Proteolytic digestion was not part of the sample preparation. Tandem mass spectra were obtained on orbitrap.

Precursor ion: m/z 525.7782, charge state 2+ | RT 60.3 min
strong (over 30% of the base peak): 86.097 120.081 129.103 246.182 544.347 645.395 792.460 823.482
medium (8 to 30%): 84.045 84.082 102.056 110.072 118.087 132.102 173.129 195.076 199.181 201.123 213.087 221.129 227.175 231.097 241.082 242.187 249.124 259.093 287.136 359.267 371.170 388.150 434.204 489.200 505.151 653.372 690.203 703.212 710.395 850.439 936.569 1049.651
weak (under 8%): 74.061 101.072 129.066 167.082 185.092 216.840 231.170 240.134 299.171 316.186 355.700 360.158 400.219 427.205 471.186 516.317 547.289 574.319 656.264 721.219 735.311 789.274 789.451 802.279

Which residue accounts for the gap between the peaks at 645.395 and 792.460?
Delta = 147.065; match: phenylalanine (F) (residue mass 147.068).

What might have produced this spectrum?
EEFTGQLKV, 0.99

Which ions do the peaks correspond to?
74.061  T immonium
84.045  E-H2O immonium
84.082  K-NH3 immonium
86.097  L/I immonium
101.072  Q immonium
102.056  a1
118.087  y1
120.081  F immonium
221.129  int. FT-CO
231.097  a2
241.082  b2-H2O
242.187  int. LK
246.182  y2
249.124  int. FT
259.093  b2
287.136  int. TGQ
299.171  int. GQL
359.267  y3
388.150  b3-H2O
400.219  int. TGQL
434.204  int. FTGQ
489.200  b4-H2O
544.347  y5
645.395  y6
792.460  y7
Probable second peptide in the scan: LLIGHLERV (2+), giving b2 227.175, y4 516.317, y5 653.372, y6 710.395, y7 823.482, y8 936.569